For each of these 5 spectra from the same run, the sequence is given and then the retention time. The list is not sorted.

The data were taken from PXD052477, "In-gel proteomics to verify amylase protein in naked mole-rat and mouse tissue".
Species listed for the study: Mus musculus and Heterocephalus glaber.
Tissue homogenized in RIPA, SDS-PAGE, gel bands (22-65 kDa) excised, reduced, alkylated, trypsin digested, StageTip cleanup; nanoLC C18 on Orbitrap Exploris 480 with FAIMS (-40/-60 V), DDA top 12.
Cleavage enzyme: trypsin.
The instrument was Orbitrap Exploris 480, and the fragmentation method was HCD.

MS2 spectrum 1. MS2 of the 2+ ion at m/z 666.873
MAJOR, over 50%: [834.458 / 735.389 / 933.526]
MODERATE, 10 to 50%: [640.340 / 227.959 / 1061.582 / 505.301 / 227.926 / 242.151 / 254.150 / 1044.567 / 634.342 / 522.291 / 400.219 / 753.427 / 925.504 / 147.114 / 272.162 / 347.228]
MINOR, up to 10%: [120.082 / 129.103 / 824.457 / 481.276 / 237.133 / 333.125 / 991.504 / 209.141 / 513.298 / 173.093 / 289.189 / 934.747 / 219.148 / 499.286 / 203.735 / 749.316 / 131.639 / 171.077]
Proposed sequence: GTIQVVTQ[Deamidated]GTSLK
Confidence: 0.99
Other candidates: none
Assignments:
y(1)-H2O 129.103
y(1) 147.114
internal IQ 242.151
b(3)-H2O 254.150
b(3) 272.162
y(3) 347.228
b(4) 400.219
b(5)-H2O 481.276
b(5) 499.286
y(5) 505.301
y(10)-H2O++ 522.291
y(6) 634.342
y(7) 735.389
y(8) 834.458
y(9) 933.526
y(10)-NH3 1044.567
y(10) 1061.582
Elution time: 36.1 minutes

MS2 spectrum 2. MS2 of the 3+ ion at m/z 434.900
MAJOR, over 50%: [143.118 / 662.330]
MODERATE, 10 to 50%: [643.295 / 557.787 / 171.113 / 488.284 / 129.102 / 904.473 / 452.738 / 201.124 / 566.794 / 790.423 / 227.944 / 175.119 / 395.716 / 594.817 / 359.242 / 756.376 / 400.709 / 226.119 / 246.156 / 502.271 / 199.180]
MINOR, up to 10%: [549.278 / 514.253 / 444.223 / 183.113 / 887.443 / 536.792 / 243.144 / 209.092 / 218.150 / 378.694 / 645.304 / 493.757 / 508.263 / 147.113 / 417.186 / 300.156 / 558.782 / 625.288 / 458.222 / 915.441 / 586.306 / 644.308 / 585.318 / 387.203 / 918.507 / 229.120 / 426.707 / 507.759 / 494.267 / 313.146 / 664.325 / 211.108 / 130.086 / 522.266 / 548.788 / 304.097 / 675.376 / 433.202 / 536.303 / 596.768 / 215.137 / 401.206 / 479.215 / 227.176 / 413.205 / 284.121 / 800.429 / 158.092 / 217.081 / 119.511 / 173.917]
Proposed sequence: GLEVNKC[Propionamide]EIAR
Confidence: 0.90
Other candidates: none
Assignments:
a(2) 143.118
y(1)-NH3 158.092
b(2) 171.113
y(1) 175.119
internal EV-CO 201.124
internal EV-H2O 211.108
internal EV 229.120
internal NK 243.144
y(2) 246.156
b(3) 300.156
internal C[Propionamide]E 304.097
y(3) 359.242
y(6)-NH3++ 387.203
y(6)++ 395.716
y(7)-NH3++ 444.223
y(7)++ 452.738
y(4) 488.284
y(8)-NH3++ 493.757
y(8)++ 502.271
y(9)-H2O++ 557.787
y(9)++ 566.794
y(5)-NH3 645.304
y(5) 662.330
y(6) 790.423
y(7)-NH3 887.443
y(7) 904.473
Elution time: 25.1 minutes

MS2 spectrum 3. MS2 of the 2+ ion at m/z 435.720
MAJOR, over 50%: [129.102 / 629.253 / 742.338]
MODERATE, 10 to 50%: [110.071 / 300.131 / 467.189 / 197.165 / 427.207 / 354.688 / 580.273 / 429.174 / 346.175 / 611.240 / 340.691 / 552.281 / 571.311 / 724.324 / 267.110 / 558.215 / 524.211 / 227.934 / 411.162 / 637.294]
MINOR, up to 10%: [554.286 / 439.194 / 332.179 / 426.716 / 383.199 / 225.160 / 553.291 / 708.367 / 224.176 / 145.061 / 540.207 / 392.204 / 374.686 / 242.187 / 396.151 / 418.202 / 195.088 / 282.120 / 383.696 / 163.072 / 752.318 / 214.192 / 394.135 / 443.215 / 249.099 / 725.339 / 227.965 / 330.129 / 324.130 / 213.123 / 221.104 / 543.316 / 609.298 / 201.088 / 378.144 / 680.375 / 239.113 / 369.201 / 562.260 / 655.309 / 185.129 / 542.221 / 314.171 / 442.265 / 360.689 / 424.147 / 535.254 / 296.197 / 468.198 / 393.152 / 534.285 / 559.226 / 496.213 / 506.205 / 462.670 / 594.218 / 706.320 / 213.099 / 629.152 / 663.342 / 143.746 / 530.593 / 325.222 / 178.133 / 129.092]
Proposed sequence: KLAEEHGS
Confidence: 0.99
Other candidates: none
Assignments:
immonium H 110.071
y(2)-H2O 145.061
y(2) 163.072
internal LA 185.129
internal HG 195.088
internal AE 201.088
b(4)-NH3++ 213.123
a(2) 214.192
b(2)-H2O 224.176
b(2)-NH3 225.160
internal EH-CO 239.113
b(2) 242.187
internal EH-H2O 249.099
internal EH 267.110
y(3)-H2O 282.120
b(3)-NH3 296.197
y(3) 300.131
internal LAE 314.171
internal EHG 324.130
internal AEE 330.129
b(6)-NH3++ 346.175
b(6)++ 354.688
b(7)-NH3++ 374.686
internal EEH-H2O 378.144
b(7)++ 383.199
internal EEH 396.151
y(4)-H2O 411.162
parent-H2O++ 426.716
parent-NH3++ 427.207
y(4) 429.174
b(4) 442.265
internal LAEE 443.215
internal AEEH 467.189
y(5)-H2O 540.207
a(5) 543.316
b(5)-NH3 554.286
y(5) 558.215
b(5) 571.311
y(6)-H2O 611.240
y(6) 629.253
a(6) 680.375
b(6) 708.367
y(7)-H2O 724.324
y(7) 742.338
Elution time: 8.9 minutes

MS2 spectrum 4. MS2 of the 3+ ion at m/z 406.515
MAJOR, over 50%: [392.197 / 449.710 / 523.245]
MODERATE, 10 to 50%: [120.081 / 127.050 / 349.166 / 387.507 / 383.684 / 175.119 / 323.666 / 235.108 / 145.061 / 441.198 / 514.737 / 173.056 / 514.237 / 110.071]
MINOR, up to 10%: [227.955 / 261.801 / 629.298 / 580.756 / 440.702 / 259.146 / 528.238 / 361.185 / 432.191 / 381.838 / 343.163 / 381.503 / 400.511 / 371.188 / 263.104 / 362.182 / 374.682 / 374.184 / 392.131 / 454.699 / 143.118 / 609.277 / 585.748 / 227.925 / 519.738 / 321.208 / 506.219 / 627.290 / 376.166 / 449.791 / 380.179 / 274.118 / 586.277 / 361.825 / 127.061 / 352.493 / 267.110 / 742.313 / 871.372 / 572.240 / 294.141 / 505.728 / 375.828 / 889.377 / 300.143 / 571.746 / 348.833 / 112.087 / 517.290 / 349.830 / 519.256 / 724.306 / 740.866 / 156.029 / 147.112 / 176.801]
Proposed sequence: GDFN[Deamidated]HERGER
Confidence: 0.99
Other candidates: none
Assignments:
immonium H 110.071
immonium R-NH3 112.087
immonium F 120.081
a(2) 145.061
b(2) 173.056
y(1) 175.119
internal DF-CO 235.108
y(4)++ 259.146
internal DF 263.104
internal HE 267.110
y(7)+++ 300.143
y(5)++ 323.666
y(8)+++ 349.166
y(3) 361.185
y(6)-NH3++ 383.684
y(9)+++ 387.507
y(6)++ 392.197
parent-H2O+++ 400.511
y(7)-H2O++ 440.702
y(7)-NH3++ 441.198
y(7)++ 449.710
y(8)-H2O++ 514.237
y(8)-NH3++ 514.737
y(4) 517.290
y(8)++ 523.245
y(9)-NH3++ 572.240
y(9)++ 580.756
y(5)-NH3 629.298
Elution time: 9.4 minutes

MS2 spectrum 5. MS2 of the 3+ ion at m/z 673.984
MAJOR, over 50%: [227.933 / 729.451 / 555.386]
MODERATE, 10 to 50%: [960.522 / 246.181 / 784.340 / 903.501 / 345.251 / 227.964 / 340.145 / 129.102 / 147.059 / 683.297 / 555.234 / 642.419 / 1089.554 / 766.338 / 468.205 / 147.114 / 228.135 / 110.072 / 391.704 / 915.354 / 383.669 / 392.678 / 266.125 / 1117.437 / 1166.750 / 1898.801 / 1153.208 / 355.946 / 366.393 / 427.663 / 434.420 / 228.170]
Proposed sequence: AMHQSQTM[Oxidation]EGC[Propionamide]SSPIVVK
Confidence: 0.90
Other candidates: none
Assignments:
immonium H 110.072
y(1)-H2O 129.102
y(1) 147.114
y(2)-H2O 228.170
y(2) 246.181
internal HQ 266.125
b(3) 340.145
y(3) 345.251
b(7)-H2O++ 383.669
b(7)++ 392.678
b(4) 468.205
b(5) 555.234
y(5) 555.386
y(6) 642.419
b(6) 683.297
y(7) 729.451
b(7)-H2O 766.338
b(7) 784.340
y(8) 903.501
y(9) 960.522
y(10) 1089.554
b(10) 1117.437
Elution time: 25.2 minutes